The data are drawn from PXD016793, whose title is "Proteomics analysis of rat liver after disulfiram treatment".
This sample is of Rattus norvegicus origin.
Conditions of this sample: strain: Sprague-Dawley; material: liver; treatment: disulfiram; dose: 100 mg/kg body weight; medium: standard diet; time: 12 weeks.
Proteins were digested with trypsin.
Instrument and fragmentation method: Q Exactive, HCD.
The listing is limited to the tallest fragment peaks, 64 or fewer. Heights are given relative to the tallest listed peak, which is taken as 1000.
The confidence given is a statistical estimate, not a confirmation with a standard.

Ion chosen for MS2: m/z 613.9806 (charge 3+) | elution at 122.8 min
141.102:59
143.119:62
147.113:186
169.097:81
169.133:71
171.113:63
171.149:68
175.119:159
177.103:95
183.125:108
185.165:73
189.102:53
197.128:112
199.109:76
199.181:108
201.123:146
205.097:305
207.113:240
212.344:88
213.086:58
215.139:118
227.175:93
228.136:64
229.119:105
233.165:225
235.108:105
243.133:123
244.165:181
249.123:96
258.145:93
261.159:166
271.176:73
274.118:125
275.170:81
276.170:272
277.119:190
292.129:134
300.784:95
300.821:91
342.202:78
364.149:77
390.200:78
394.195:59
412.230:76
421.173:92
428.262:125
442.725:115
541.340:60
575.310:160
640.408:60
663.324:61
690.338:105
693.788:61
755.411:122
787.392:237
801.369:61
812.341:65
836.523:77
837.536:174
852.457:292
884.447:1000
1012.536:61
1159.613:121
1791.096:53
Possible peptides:
1) FGSFEIFKPPDELTGR: near certain
Mods: none
Chemical formula: C86H126N20O25
Precursor mass error: -0.2 ppm
Intensity explained: 38%
Fragment matches: 175.119 y1, 177.103 a2, 205.097 b2, 274.118 b3-H2O, 292.129 b3, 364.149 int. SFE, 390.200 int. FEI, 394.195 y7++, 421.173 int. GSFE, 428.262 y4-H2O, 442.725 y8++, 575.310 y5, 663.324 b6-H2O, 690.338 y6, 787.392 y7, 884.447 y8, 1012.536 y9, 1159.613 y10